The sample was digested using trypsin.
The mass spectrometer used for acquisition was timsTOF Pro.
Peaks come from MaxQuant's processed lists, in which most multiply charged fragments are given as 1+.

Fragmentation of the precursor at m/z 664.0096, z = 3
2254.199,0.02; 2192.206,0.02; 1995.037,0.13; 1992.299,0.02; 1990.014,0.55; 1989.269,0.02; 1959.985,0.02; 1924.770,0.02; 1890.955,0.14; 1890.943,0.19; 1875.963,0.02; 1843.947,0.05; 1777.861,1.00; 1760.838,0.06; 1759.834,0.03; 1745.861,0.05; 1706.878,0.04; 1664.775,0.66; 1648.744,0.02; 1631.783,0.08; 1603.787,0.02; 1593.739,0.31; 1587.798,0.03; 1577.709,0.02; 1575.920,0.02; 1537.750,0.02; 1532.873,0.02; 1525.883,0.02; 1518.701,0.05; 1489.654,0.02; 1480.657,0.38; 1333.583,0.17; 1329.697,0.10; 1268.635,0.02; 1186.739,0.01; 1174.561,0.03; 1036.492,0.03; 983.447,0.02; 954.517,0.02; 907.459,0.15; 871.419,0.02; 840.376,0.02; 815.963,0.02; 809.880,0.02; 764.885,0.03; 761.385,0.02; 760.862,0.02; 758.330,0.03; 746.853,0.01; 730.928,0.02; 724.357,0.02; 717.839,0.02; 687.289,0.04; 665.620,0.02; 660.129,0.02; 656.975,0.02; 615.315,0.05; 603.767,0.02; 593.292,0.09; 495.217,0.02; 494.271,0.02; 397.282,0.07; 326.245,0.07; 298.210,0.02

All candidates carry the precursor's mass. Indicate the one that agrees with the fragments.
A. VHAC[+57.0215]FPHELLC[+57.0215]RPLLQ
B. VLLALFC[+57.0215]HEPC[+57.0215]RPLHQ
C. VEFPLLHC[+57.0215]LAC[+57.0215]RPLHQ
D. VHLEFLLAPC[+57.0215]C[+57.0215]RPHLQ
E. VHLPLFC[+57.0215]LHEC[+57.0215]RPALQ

(B)
Series b and y, matched ions: 3 for A, 14 for B, 4 for C, 3 for D and 2 for E.

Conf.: 99%
Labelled peaks:
| m/z | ion |
|---|---|
| 298.210 | int LLA |
| 326.245 | b3+ |
| 397.282 | b4+ |
| 494.271 | y4+ |
| 593.292 | y14+++ |
| 761.385 | int PC[+57.0215]RPLH |
| 907.459 | y7+ |
| 954.517 | b8+ |
| 1036.492 | y8+ |
| 1333.583 | y10+ |
| 1480.657 | y11+ |
| 1593.739 | y12+ |
| 1664.775 | y13+ |
| 1706.878 | b14+ |
| 1759.834 | y14-H2O+ |
| 1760.838 | y14-NH3+ |
| 1777.861 | y14+ |
| 1843.947 | b15+ |
| 1890.943 | y15+ |
| 1990.014 | p+ |